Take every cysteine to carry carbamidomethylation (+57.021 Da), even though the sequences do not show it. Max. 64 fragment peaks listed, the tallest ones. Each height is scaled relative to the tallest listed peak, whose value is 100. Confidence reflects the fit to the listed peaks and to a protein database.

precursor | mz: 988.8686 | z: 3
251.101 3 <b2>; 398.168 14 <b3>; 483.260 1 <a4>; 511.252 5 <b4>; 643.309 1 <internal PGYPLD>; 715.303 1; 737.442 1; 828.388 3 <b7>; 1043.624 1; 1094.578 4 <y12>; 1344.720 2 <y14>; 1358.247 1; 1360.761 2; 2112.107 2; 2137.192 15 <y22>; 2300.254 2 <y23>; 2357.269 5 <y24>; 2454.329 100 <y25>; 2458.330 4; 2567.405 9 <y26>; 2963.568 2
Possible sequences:
#1 SYFLPGYPLDVVVAVHLPDGSPAAGVPVK: 90%
PTMs: none; Theoretical neutral mass: 2963.5797 Da; Mass error: +1.4 ppm; Bonds covered: 8 of 28; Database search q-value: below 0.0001; Source protein: Complement C4B (Chido/Rodgers blood group) (c4b, A0A8D0CMF4); Observed mass: 2963.584 Da

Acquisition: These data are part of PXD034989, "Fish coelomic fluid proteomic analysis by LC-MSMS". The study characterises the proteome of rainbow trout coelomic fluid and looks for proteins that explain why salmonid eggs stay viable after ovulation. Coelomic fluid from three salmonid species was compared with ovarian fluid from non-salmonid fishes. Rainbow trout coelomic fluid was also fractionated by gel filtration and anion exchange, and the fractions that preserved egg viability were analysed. Peptides were generated by digestion with trypsin. Recorded on timsTOF Pro.